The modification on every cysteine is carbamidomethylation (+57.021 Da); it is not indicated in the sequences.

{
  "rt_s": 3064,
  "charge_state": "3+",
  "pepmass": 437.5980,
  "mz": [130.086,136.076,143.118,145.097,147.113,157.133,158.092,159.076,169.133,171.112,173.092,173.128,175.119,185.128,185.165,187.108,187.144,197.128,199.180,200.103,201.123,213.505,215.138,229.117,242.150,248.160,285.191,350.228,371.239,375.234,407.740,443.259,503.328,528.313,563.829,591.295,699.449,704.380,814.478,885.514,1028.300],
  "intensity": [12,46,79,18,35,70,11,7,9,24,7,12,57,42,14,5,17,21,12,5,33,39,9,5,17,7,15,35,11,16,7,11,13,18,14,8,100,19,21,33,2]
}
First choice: LAAGIADPVKVTR
Probability: 99%
Next best: n/a
PTMs: none | Molecular formula: C58H103N17O17 | Intensity explained: 69% | Backbone bonds with an ion: 8 of 12 | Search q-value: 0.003 | Neutral mass: 1309.772 Da | Peptide ends: one end was not made by the enzyme | Stretches of unproven order: L1-A2, G4-I5, P8-V9, V11-T12
Marked peaks: 143.118 [int GI-CO]; 157.133 [a2]; 158.092 [y1-NH3]; 169.133 [int PV-CO]; 171.112 [int GI]; 173.128 [int VT-CO]; 175.119 [y1]; 185.128 [b2]; 197.128 [int PV]; 200.103 [int AAG]; 201.123 [int VT]; 242.150 [int AGI]; 350.228 [y6 2+]; 375.234 [y3]; 407.740 [y7 2+]; 443.259 [y8 2+]; 503.328 [y4]; 528.313 [y10 2+]; 563.829 [y11 2+]; 699.449 [y6]; 814.478 [y7]; 885.514 [y8]

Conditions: The protease here was trypsin. Source instrument: Q Exactive.